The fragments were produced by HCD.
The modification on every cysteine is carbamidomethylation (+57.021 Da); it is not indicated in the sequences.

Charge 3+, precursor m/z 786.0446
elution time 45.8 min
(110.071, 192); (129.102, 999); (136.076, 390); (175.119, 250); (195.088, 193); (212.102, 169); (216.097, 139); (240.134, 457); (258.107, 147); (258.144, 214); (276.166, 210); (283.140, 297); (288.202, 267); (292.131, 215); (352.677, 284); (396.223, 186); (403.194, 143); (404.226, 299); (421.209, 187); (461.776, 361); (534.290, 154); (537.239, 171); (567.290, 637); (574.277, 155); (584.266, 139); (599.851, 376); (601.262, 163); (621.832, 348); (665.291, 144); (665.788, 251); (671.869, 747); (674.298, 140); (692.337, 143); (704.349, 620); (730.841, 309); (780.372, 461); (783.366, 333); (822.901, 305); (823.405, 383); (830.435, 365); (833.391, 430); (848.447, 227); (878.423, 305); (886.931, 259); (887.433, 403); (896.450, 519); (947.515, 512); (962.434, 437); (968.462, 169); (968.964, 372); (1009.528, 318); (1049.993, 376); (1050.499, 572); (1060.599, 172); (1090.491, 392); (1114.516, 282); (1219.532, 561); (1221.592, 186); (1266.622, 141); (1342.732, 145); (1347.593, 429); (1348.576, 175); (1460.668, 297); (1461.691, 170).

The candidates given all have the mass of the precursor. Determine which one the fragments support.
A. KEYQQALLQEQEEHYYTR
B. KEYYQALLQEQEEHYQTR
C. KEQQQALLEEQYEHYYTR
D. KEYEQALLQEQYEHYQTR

The answer is B, KEYYQALLQEQEEHYQTR. How many b and y ions match? 7 for A, 25 for B, 5 for C and 12 for D.

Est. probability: 99%
Assignments: y1 at 175.119, y2 at 276.166, y3 at 404.226, y4 at 567.290, y5 at 704.349, y5++ at 352.677, y6 at 833.391, y7 at 962.434, y8 at 1090.491, y9 at 1219.532, y10 at 1347.593, y10++ at 674.298, y11 at 1460.668, y11++ at 730.841, y13++ at 822.901, y14++ at 886.931, y15++ at 968.462, y16++ at 1049.993, y17++ at 1114.516, b2 at 258.144, b3 at 421.209, b4 at 584.266, b6 at 783.366, b7 at 896.450, b8 at 1009.528, y8-NH3++ at 537.239, y9-H2O++ at 601.262, y10-H2O++ at 665.291, y10-NH3++ at 665.788, y14-NH3++ at 878.423, b2-H2O at 240.134, b3-H2O at 403.194, precursor-NH3+++ at 780.372, int QE at 258.107, int YQ at 292.131, immonium H at 110.071, immonium Y at 136.076, y13++ 13C at 823.405, y14++ 13C at 887.433, y15++ 13C at 968.964, y16++ 13C at 1050.499